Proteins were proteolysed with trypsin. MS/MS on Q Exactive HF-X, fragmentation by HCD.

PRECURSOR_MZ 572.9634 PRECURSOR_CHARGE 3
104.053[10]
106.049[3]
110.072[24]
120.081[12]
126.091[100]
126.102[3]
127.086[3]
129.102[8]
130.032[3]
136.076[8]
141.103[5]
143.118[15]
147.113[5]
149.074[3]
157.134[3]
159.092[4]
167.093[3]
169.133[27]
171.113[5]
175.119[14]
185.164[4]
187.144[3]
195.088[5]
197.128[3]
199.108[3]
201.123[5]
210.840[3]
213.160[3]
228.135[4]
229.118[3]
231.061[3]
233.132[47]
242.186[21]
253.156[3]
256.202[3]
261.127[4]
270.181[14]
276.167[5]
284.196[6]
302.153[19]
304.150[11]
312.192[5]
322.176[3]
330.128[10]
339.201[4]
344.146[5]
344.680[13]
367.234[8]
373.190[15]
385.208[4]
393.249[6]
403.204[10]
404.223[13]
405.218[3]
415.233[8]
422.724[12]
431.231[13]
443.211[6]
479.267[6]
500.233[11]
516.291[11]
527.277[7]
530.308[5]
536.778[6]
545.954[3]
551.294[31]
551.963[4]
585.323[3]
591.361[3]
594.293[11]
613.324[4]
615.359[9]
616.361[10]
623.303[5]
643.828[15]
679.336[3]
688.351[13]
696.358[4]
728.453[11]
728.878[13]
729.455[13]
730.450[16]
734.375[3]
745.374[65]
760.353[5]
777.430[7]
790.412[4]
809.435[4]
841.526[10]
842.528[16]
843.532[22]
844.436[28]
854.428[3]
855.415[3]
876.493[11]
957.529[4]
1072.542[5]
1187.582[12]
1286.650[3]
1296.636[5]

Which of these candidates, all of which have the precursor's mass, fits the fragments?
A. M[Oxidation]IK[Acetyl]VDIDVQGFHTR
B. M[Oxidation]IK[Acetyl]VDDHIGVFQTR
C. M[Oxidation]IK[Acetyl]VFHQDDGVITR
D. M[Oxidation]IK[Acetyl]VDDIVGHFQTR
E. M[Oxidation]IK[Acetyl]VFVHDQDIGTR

Answer: D
The number of matched b and y ions is 16 for A, 17 for B, 10 for C, 22 for D and 10 for E.

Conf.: very high
Labelled peaks:
imm M	104.053
imm H	110.072
imm F	120.081
imm K(ac)-NH3	126.091
imm K(ac)	143.118
int. GH-CO	167.093
y1	175.119
int. IV-CO	185.164
int. GH	195.088
b2-CH4SO	197.128
int. DI-CO	201.123
int. IV	213.160
int. DI	229.118
int. DD	231.061
a2	233.132
int. K[Acetyl]V-CO	242.186
int. IK[Acetyl]-CO	256.202
b2	261.127
int. K[Acetyl]V	270.181
y2	276.167
int. IK[Acetyl]	284.196
int. VDD	330.128
int. DDI	344.146
y5^2+	344.680
b3-CH4SO	367.234
y6^2+	373.190
int. K[Acetyl]VD	385.208
y3	404.223
y7^2+	422.724
b3	431.231
int. VDDI	443.211
y8^2+	479.267
int. K[Acetyl]VDD	500.233
y9^2+	536.778
y4	551.294
y10^2+	594.293
y11^2+	643.828
y5	688.351
b6-CH4SO	696.358
y12^2+	728.878
y6	745.374
b6	760.353
b7-CH4SO	809.435
y7	844.436
y8	957.529
y9	1072.542
y10	1187.582
y11	1286.650
b11-NH3	1296.636